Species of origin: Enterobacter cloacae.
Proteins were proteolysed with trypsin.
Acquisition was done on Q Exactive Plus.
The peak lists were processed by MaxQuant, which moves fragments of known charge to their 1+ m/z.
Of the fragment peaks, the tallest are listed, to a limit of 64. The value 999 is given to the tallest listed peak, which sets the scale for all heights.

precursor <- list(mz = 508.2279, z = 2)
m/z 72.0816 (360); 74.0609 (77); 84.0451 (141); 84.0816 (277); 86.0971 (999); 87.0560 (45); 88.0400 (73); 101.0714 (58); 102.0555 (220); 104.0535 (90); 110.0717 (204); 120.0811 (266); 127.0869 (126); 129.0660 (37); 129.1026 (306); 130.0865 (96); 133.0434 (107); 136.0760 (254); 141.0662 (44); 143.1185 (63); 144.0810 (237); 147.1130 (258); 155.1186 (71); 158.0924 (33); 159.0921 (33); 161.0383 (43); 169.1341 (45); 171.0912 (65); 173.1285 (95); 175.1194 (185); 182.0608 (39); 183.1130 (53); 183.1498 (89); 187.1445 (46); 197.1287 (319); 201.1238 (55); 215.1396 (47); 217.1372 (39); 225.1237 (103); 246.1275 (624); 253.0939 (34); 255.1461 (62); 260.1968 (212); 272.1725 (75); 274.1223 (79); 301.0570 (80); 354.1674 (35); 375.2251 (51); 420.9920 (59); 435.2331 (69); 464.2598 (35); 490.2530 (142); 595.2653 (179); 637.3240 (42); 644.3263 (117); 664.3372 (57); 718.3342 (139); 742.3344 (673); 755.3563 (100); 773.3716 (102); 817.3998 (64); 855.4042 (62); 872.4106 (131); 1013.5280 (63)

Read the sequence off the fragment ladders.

The 2+ precursor at m/z 508.2279 corresponds to a neutral mass of 1014.441 Da.

y ions, from the C-terminus, starting at water plus a proton (19.018):
y1 175.1194: +156.1016 = R
y2 272.1725: +97.0531 = P
y3 435.2331: +163.0606 = Y
y4 595.2653: +160.0322 = C(+57.02)
y5 742.3344: +147.0691 = F
Step from the final y ion to the whole peptide (MH+): 273.11 = possibly C(+57.02) + L/I, or S + W

So far the sequence reads <273.11>FC[+57.0215]YPR, with masses in place of the unread parts.

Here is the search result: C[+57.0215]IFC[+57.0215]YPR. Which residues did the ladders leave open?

273.11 Da is C[+57.0215]I, whose residues add up to 273.115.
Total: 1014.442 Da calculated, 1014.441 Da from the precursor.

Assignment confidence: secure
Peaks accounted for:
- 86.10: immonium L/I
- 120.08: immonium F
- 133.04: a1
- 136.08: immonium Y
- 158.09: y1-NH3
- 175.12: y1
- 246.13: a2
- 255.15: y2-NH3
- 272.17: y2
- 274.12: b2
- 435.23: y3
- 595.27: y4
- 742.33: y5